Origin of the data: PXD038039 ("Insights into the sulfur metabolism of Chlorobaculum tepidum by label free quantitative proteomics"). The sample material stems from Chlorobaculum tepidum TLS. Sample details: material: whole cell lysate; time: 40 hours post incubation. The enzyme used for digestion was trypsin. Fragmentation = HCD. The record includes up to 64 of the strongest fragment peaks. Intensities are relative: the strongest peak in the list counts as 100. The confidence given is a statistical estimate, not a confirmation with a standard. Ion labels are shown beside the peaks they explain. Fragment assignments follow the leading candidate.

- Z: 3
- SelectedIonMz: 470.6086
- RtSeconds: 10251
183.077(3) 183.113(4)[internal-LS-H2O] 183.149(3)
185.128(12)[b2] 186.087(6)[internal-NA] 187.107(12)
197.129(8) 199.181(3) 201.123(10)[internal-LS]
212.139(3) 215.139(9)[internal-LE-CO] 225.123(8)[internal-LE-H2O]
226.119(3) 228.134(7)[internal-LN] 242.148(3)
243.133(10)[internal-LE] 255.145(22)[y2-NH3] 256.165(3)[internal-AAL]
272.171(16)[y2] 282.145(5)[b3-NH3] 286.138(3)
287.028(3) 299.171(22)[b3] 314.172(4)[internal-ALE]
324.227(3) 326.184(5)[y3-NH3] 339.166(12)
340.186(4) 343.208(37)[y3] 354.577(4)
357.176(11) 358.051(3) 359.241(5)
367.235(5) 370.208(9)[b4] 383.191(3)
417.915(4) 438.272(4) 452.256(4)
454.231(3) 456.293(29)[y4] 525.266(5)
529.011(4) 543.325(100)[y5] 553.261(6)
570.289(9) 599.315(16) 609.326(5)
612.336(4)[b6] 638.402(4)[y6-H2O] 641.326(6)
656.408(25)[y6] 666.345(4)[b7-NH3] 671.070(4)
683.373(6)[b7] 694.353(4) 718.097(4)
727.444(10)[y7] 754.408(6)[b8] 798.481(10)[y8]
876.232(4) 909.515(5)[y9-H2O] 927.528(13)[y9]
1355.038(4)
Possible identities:
1) ALNALEAALSLAPR (0.99)
Modifications: none
Elemental formula: C62H108N18O19
Monoisotopic mass: 1408.8038 Da
Error: +0.1 ppm
Intensity explained: 69%
Cleavages seen: 11 of 13
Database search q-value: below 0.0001
From protein: Replication-associated recombination protein A (CT0757, Q8KED2)
Species: Chlorobaculum tepidum
Observed mass: 1408.804 Da